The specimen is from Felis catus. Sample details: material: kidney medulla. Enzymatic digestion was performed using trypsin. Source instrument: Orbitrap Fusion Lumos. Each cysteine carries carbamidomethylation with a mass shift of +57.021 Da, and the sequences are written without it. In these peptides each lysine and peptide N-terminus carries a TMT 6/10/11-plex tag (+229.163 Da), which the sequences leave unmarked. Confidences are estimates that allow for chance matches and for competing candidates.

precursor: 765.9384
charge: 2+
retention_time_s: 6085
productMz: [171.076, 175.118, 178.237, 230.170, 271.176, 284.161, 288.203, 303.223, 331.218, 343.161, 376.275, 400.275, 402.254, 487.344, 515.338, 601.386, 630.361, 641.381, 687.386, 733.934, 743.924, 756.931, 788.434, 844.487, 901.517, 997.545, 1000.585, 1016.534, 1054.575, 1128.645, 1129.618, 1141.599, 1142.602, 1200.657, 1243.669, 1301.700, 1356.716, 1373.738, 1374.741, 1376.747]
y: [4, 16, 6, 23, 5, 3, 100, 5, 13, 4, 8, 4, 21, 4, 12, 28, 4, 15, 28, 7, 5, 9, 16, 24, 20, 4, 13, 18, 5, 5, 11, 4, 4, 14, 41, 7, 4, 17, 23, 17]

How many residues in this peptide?
12 amino acid residues.

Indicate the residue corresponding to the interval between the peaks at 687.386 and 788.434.
Between the peaks lies a gap of 101.048, matching threonine (T), for which the residue mass is 101.048.

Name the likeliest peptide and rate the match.
TAIGDTLVQDIR - 0.99

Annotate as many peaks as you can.
y2 = 288.203, b10 = 1243.669, b5 = 687.386, y7 = 844.487, whole tag = 230.170, b2 = 402.254, b7 = 901.517, y9 = 1016.534, b6 = 788.434, y1 = 175.118, y11 = 1200.657, b8 = 1000.585, b1 = 331.218, b3 = 515.338, y10 = 1129.618, parent-H2O^2+ = 756.931, b9 = 1128.645, a1 = 303.223, y2-NH3 = 271.176, int(VQD) = 343.161, a3 = 487.344, y5 = 630.361

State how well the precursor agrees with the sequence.
Computed m/z 765.9381, giving +0.4 ppm error.

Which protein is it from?
Phenazine biosynthesis like protein domain containing (PBLD, A0ABI7ZBV2), residues 142 to 153.